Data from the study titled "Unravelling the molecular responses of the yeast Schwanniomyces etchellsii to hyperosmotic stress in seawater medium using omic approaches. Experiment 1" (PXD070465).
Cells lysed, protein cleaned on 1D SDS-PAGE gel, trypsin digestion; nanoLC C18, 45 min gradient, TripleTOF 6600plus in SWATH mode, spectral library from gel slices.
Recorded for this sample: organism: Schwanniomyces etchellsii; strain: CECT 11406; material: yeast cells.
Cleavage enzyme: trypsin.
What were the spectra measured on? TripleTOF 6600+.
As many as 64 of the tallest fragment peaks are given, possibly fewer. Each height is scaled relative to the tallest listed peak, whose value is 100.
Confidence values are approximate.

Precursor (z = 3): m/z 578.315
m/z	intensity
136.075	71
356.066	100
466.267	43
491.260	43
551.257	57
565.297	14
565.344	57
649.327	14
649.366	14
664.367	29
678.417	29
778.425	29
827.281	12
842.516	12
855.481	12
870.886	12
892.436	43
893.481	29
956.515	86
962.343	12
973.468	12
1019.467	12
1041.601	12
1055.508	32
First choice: DHNLALLDYLVVYGK
Est. probability: 0.90
Not ruled out: none
Modifications: none
Theoretical neutral mass: 1731.9196 Da
Intensity explained: 53%
Marked peaks:
136.075	71	imm. Y
356.066	100	unassigned
466.267	43	y4
491.260	43	unassigned
551.257	57	b5
565.297	14	unassigned
565.344	57	y5
649.327	14	unassigned
649.366	14	unassigned
664.367	29	unassigned
678.417	29	y6
778.425	29	unassigned
827.281	12	unassigned
842.516	12	unassigned
855.481	12	unassigned
870.886	12	unassigned
892.436	43	b8
893.481	29	unassigned
956.515	86	y8
962.343	12	unassigned
973.468	12	unassigned
1019.467	12	unassigned
1041.601	12	unassigned
1055.508	32	b9